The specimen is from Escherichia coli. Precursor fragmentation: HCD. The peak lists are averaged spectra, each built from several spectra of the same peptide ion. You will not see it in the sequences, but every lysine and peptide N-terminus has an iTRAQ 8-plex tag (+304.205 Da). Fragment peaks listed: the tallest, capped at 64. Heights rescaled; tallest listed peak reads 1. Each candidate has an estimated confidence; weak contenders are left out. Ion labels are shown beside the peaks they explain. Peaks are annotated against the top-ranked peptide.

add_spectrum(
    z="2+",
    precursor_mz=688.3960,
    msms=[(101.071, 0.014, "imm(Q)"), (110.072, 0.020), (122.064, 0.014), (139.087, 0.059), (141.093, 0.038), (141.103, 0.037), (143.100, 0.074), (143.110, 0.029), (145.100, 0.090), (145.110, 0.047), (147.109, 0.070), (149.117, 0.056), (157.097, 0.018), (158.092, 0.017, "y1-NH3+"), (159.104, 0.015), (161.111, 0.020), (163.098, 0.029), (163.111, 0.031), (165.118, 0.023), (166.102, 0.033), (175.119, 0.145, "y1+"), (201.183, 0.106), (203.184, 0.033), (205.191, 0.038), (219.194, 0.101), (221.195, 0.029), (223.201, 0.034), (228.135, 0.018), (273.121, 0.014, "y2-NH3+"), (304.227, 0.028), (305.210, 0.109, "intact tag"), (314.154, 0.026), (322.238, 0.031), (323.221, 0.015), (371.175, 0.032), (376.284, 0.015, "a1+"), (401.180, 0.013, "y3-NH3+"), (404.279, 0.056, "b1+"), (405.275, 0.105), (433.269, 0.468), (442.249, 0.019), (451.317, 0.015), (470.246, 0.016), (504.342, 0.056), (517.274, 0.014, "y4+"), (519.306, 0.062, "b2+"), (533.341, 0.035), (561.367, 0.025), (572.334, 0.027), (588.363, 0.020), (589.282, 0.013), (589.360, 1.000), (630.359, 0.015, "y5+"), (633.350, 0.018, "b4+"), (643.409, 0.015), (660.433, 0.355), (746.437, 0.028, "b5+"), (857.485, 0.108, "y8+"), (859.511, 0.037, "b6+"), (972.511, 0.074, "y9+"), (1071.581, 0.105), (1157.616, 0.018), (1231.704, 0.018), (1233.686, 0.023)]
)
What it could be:
  VN[Deamidated]GGLLVQDR (90%)
PTMs: deamidation on N2
Calculated mass: 1374.7774 Da
Bonds covered: 6 of 9
Source protein: Bifunctional purine biosynthesis protein PurH (purH, P15639)
Protein's organism: Escherichia coli